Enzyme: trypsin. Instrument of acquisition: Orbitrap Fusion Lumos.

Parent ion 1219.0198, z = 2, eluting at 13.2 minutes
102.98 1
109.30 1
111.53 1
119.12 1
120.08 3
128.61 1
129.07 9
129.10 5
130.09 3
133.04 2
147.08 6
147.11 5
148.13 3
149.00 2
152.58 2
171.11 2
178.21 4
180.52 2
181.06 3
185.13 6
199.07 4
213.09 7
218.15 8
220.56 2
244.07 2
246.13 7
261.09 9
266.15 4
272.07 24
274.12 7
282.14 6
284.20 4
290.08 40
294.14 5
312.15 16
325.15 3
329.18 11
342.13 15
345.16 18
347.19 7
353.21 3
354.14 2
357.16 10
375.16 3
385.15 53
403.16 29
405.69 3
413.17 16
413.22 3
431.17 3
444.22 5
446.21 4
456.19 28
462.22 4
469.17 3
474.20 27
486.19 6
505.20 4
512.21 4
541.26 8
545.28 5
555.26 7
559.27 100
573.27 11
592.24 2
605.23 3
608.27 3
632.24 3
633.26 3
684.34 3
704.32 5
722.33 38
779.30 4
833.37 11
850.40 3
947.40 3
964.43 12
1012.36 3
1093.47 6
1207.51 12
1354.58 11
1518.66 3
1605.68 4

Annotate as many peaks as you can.
  147.11 y1
  218.15 y2
  347.19 y3
  462.22 y4
  559.27 y5
  722.33 y6
  850.40 y7
  964.43 y8
  1093.47 y9
  1207.51 y10
  1354.58 y11
  290.08 b2
  403.16 b3
  474.20 b4
  573.27 b5
  129.10 y1-H2O
  130.09 y1-NH3
  329.18 y3-H2O
  541.26 y5-H2O
  833.37 y7-NH3
  947.40 y8-NH3
  272.07 b2-H2O
  385.15 b3-H2O
  456.19 b4-H2O
  555.26 b5-H2O
  446.21 a4
  171.11 internal AV
  185.13 internal LA
  213.09 internal PD
  246.13 internal C(+57.02)L-CO
  261.09 internal ME
  274.12 internal C(+57.02)L
  284.20 internal LAV
  342.13 internal PDE
  345.16 internal C(+57.02)LA
  413.17 internal PDEA
  444.22 internal C(+57.02)LAV
  486.19 internal NENQ
  505.20 internal FNEN
  512.21 internal SYFN
  120.08 imm. F
  133.04 imm. C(cam)

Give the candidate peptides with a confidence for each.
{"EC(+57.02)LAVMESYFNENQYPDEAK": 0.99}